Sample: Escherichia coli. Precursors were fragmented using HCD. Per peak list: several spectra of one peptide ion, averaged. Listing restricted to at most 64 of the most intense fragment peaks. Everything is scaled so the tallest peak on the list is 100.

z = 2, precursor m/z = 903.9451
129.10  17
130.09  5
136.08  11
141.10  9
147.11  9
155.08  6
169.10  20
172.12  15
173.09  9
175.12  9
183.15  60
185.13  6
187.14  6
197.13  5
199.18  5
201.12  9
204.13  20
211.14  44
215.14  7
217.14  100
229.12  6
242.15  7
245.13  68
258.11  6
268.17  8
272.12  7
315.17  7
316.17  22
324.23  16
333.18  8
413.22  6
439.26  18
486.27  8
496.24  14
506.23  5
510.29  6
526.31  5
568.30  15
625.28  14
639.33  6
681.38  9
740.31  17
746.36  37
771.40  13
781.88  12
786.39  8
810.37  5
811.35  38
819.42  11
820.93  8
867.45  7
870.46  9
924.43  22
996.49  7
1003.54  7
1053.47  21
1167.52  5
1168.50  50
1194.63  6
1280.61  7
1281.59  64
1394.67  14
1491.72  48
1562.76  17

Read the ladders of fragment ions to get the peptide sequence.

The precursor ion at m/z 903.9451 carries charge 2+, so its neutral mass is 1805.876 Da.

Starting from water plus a proton (19.018), the y series reads from the C-terminus:
y1 147.11: +128.09 = K
y2 204.13: +57.02 = G
y3 333.18: +129.05 = possibly E
y4 496.24: +163.06 = Y
y5 625.28: +129.04 = E
y6 740.31: +115.03 = D
y7 811.35: +71.04 = A
y8 924.43: +113.08 = L/I
y9 1053.47: +129.04 = E
y10 1168.50: +115.03 = D
y11 1281.59: +113.09 = L/I
y12 1394.67: +113.08 = L/I
y13 1491.72: +97.05 = P
y14 1562.76: +71.04 = A
Mass difference, last y ion to MH+: 244.12 = a gap that could be F + P, or L/I + M

b ladder from the N-terminus, baseline proton = 1.007:
b2 245.13: +244.12 = a gap that could be F + P, or L/I + M
b3 316.17: +71.04 = A
b4 413.22: +97.05 = P
b5 526.31: +113.09 = L/I

So far the sequence reads [gap 244.12]APLLDELADEY[gap 129.05]GK, with masses in place of the unread parts. L stands for leucine or isoleucine, which have the same mass.

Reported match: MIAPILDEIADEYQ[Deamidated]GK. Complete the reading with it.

MI weighs 244.125, for the gap of 244.12.
Q[Deamidated] weighs 129.043, for the gap of 129.05.
Whole peptide: calculated 1805.876 Da, measured 1805.876.

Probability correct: 0.99
What each peak is: y1-H2O at 129.10, y1-NH3 at 130.09, imm(Y) at 136.08, internal AP-CO at 141.10, y1 at 147.11, internal AP at 169.10, internal PI-CO at 183.15, internal IA at 185.13, internal LD-CO at 201.12, y2 at 204.13, internal PI at 211.14, a2 at 217.14, internal LD at 229.12, b2 at 245.13, y3-H2O at 315.17, b3 at 316.17, internal PIL at 324.23, y3 at 333.18, b4 at 413.22, internal PILD at 439.26, y4 at 496.24, b5 at 526.31, internal PILDE at 568.30, y5 at 625.28, internal PILDEI at 681.38, y6 at 740.31, y13²⁺ at 746.36, y14²⁺ at 781.88, y7 at 811.35, y8 at 924.43, y9 at 1053.47, y10 at 1168.50, y11 at 1281.59, y12 at 1394.67, y13 at 1491.72, y14 at 1562.76